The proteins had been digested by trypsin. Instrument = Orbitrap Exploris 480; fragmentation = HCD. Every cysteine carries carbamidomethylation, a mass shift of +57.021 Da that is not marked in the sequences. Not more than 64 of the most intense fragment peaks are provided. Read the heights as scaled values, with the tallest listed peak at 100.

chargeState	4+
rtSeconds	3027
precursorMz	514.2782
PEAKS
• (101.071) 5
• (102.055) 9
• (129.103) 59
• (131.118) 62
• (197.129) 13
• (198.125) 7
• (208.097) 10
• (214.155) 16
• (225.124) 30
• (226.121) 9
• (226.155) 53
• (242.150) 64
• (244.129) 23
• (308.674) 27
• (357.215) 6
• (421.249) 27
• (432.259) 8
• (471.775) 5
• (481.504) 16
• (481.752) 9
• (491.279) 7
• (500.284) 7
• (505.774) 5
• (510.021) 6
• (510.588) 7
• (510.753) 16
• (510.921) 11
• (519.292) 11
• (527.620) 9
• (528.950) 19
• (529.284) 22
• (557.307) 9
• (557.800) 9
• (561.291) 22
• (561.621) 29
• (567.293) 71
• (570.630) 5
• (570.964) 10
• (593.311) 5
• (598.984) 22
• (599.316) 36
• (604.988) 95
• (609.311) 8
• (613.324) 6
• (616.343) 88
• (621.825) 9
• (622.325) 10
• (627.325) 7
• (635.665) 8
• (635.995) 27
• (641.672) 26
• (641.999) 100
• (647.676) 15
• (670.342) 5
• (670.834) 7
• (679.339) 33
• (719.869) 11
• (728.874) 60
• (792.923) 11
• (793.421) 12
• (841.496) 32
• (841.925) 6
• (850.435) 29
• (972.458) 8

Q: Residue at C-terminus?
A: The residue is arginine (R).

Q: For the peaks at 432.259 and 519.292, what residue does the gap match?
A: Gap of 87.033 observed, consistent with residue mass 87.032 for serine (S).

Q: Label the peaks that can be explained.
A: y17 3+ = 604.988, y6 = 616.343, y16 3+ = 567.293, b2 = 242.150, y14 2+ = 728.874, int. PK = 226.155, y6-NH3 = 599.316, y13 2+ = 679.339, y8 = 841.496, b2-NH3 = 225.124, y16 2+ = 850.435, y8 2+ = 421.249, y6 2+ = 308.674, int. N(deam)K = 244.129, y15 3+ isotope = 529.284, y15 3+ = 528.950, a2 = 214.155, y18 3+ = 647.676, y15 2+ isotope = 793.421, y5 = 519.292, y15 2+ = 792.923, y12 2+ isotope = 622.325, b16 3+ isotope = 570.964, y12 2+ = 621.825, y11 2+ = 557.307, imm. E = 102.055, y4 = 432.259, y10 2+ = 500.284, y10-H2O 2+ = 491.279, b18 3+ = 627.325, y13-NH3 2+ = 670.834, precursor-NH3 4+ = 510.021, int. LN(deam)K = 357.215, y16-NH3 2+ = 841.925, b16 3+ = 570.630, imm. Q = 101.071, y9 2+ = 471.775, y13-H2O 2+ = 670.342

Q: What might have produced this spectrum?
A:
1. LQLN(deam)KVDENGTPKPSSLGR (0.90)